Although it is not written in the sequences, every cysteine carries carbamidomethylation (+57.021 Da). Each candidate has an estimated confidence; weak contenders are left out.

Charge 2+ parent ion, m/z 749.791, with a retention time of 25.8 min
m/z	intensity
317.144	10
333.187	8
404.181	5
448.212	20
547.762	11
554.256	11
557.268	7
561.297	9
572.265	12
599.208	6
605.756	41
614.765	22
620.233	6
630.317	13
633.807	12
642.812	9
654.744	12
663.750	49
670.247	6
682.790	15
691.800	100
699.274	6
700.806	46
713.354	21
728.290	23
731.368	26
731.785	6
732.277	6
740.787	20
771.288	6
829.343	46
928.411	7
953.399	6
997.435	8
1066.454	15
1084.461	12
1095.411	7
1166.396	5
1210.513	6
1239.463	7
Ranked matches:
1. TASGSS(ph)VTS(ph)LDGTR (prob. 0.98)
Modifications: phosphorylation on S6 and phosphorylation on S9
Theoretical neutral mass: 1497.5749 Da
Explained intensity: 60%
Cleavages seen: 11 of 13
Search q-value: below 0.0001
Taxon: Homo sapiens
Peak assignments: 663.750 y12^2+ | 700.806 prec-H3PO4^2+ | 829.343 y7 | 731.368 y7-H3PO4 | 728.290 y6 | 614.765 y12-H3PO4^2+ | 448.212 y4 | 740.787 prec-H2O^2+ | 630.317 y6-H3PO4 | 1084.461 y10-H3PO4 | 572.265 b7-H3PO4 | 654.744 y12-H2O^2+ | 317.144 b4 | 561.297 y5 | 333.187 y3 | 997.435 y9-H3PO4 | 928.411 y8 | 1239.463 y11 | 1095.411 y9 | 699.274 y13^2+ | 771.288 b8 | 953.399 b10-H3PO4 | 670.247 b7 | 620.233 y11^2+ | 404.181 b5 | 1166.396 b11

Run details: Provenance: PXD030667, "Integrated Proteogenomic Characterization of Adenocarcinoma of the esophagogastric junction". Source species: Homo sapiens. The peptides come from proteins digested with trypsin. Instrument: autoflex.